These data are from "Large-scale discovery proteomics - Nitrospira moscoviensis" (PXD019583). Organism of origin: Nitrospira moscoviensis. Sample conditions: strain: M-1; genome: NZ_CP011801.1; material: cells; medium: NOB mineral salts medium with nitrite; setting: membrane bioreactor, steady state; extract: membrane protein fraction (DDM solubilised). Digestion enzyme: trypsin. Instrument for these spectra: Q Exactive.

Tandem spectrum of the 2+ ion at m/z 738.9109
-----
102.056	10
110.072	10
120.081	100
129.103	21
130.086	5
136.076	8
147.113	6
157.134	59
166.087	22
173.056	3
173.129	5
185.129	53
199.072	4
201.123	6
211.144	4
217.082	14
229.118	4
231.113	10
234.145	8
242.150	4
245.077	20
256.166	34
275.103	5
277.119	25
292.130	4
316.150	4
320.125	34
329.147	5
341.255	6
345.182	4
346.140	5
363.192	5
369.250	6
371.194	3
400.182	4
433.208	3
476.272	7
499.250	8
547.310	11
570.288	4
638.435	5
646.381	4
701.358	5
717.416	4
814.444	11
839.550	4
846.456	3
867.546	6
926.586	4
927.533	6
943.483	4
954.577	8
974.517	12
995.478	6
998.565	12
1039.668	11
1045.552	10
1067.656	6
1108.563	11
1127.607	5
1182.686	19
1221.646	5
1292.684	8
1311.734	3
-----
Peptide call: ALAILRTQSLDEF
Match confidence: 0.99
Molecular formula: C66H109N17O21 | Mass error: +6.0 ppm | Intensity explained: 63% | Backbone bonds with an ion: 10 of 12 | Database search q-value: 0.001 | Species: Nitrospira moscoviensis | Measured neutral mass: 1475.807 Da | Residues whose order the peaks leave open: A1-L2, T7-Q8
Marked peaks:
m/z 102.06: Imm-E
m/z 120.08: Imm-F
m/z 157.13: a2
m/z 166.09: y1
m/z 173.13: internal-SL-CO
m/z 185.13: b2
m/z 201.12: internal-SL
m/z 217.08: internal-DE-CO
m/z 229.12: internal-LD
m/z 245.08: internal-DE
m/z 256.17: b3
m/z 277.12: y2-H2O
m/z 316.15: internal-SLD
m/z 341.26: a4
m/z 369.25: b4
m/z 638.44: b6
m/z 839.55: a8
m/z 867.55: b8
m/z 954.58: b9
m/z 995.48: y8
m/z 1039.67: a10
m/z 1067.66: b10
m/z 1108.56: y9
m/z 1182.69: b11
m/z 1221.65: y10
m/z 1292.68: y11
m/z 1311.73: b12
Apparently also in the isolation window: DGFLAGAEAVAIESK (2+, m/z 739.38): y1 147.11, b2 173.06, y2 234.15, b3 320.13, b4 433.21, y4 476.27, y5 547.31, y6 646.38, y7 717.42, y8 846.46, y10 974.52, y11 1045.55